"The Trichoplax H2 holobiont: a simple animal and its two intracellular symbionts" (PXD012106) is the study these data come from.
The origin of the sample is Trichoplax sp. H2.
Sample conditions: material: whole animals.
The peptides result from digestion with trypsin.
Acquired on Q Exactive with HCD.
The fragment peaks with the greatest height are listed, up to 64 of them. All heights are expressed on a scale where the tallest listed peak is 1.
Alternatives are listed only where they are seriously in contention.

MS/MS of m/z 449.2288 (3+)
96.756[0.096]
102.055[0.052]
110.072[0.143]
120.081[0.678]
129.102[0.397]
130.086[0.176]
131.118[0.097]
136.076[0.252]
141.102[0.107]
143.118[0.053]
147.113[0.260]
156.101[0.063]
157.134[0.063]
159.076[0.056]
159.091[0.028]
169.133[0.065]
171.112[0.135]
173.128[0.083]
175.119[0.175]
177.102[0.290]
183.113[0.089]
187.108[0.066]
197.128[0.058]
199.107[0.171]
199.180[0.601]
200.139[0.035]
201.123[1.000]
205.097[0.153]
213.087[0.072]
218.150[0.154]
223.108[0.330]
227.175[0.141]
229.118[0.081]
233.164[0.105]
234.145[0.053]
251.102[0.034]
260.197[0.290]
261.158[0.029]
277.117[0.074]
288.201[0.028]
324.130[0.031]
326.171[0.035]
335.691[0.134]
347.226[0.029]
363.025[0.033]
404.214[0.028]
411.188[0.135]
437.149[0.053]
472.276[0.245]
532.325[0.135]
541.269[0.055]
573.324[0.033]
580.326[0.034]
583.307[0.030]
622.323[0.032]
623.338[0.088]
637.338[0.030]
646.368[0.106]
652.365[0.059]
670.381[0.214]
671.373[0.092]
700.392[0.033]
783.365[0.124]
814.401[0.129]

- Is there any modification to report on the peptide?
  None.

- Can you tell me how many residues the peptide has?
  13 amino acid residues.

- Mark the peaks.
  H immonium = 110.072, F immonium = 120.081, y1-H2O = 129.102, y1-NH3 = 130.086, y1 = 147.113, y2-H2O = 200.139, a2 = 201.123, y2 = 218.150, b2 = 229.118, HAD internal = 324.130, y4 = 404.214, y5 = 541.269, y6-H2O = 622.323, y8 = 814.401

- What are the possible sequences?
    DIGFVSSVHADAK | confident, 99%

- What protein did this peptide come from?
  Delta(3,5)-Delta(2,4)-dienoyl-CoA isomerase, mitochondrial (TRIADDRAFT_20308, B3RL87, Trichoplax adhaerens), residues 189 to 201 (other genes whose proteins hold it: 1).

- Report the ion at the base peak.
  m/z 201.123 corresponds to a2, i.e. the first 2 residues (DI), charge 1+, minus CO.

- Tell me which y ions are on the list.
  y1, y2, y4, y5 and y8.